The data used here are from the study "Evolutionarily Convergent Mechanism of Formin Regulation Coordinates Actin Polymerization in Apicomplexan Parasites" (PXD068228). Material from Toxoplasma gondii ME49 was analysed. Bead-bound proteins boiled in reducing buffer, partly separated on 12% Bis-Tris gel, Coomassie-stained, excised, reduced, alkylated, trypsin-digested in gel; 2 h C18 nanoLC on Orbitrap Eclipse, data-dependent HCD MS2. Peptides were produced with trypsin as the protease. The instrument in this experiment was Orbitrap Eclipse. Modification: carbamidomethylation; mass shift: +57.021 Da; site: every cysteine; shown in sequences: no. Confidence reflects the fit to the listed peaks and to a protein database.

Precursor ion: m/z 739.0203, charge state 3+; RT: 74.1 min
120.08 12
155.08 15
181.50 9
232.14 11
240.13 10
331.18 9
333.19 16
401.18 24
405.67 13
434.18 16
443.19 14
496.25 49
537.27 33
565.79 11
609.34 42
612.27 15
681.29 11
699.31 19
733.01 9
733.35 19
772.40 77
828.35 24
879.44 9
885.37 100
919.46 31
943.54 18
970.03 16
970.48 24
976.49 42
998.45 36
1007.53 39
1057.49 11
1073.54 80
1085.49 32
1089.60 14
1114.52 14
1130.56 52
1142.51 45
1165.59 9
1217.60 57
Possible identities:
1. REDGPGSEGLSGPGFYLYTGR: 99%
PTMs: none
Chemical formula: C97H143N27O33
Calculated monoisotopic mass: 2214.0342 Da
Precursor mass error: +2.2 ppm
Matched intensity: 86%
Stretches of unproven order: R1-D3, G4-G6, G20-R21
Fragment matches:
120.08 12 (imm. F)
155.08 15 (internal-GP)
181.50 9 (n/a)
232.14 11 (y2)
240.13 10 (n/a)
331.18 9 (n/a)
333.19 16 (y3)
401.18 24 (b3)
405.67 13 (b8-H2O++)
434.18 16 (b9-H2O++)
443.19 14 (b9++)
496.25 49 (y4)
537.27 33 (y9++)
565.79 11 (y10++)
609.34 42 (y5)
612.27 15 (b6)
681.29 11 (b7-H2O)
699.31 19 (b7)
733.01 9 (parent-H2O+++)
733.35 19 (parent-NH3+++)
772.40 77 (y6)
828.35 24 (b8)
879.44 9 (n/a)
885.37 100 (b9)
919.46 31 (y7)
943.54 18 (n/a)
970.03 16 (n/a)
970.48 24 (n/a)
976.49 42 (y8)
998.45 36 (b10)
1007.53 39 (n/a)
1057.49 11 (a11)
1073.54 80 (y9)
1085.49 32 (b11)
1089.60 14 (n/a)
1114.52 14 (a12)
1130.56 52 (y10)
1142.51 45 (b12)
1165.59 9 (n/a)
1217.60 57 (y11)